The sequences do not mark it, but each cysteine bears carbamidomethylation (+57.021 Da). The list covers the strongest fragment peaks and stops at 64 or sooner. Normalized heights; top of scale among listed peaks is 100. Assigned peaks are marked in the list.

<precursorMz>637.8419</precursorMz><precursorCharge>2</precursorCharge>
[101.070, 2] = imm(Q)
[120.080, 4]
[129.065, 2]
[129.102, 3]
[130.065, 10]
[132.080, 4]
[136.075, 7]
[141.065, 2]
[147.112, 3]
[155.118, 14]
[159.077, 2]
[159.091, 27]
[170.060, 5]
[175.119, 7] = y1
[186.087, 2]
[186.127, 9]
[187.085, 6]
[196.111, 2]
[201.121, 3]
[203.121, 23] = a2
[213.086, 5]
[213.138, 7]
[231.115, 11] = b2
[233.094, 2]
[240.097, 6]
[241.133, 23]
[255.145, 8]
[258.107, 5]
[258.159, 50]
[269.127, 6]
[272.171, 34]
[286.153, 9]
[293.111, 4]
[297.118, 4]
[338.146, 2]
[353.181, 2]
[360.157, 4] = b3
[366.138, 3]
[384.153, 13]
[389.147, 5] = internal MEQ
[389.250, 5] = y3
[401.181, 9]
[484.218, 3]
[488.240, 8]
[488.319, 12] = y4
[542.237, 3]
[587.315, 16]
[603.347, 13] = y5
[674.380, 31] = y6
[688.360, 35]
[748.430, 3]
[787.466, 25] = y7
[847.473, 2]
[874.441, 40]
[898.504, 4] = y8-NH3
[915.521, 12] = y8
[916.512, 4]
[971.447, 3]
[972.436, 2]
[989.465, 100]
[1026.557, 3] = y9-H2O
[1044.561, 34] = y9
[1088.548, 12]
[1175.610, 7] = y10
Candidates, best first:
1) VMEQLADVTLR (0.99)
PTMs: none; Elemental formula: C54H95N15O18S; Bond coverage: 9 of 10; Measured neutral mass: 1273.669 Da
Further peaks fit a co-eluting peptide: WVDWTVSEPR, charge 2, m/z 637.81; its peaks: y2 at 272.171 | b2 at 286.153 | b3 at 401.181 | y5 at 587.315 | y6 at 688.360 | y7 at 874.441 | y8 at 989.465

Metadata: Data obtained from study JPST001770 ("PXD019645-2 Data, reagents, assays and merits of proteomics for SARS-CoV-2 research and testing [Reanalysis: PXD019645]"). The digest was prepared with trypsin. Data acquired on Orbitrap Fusion Lumos.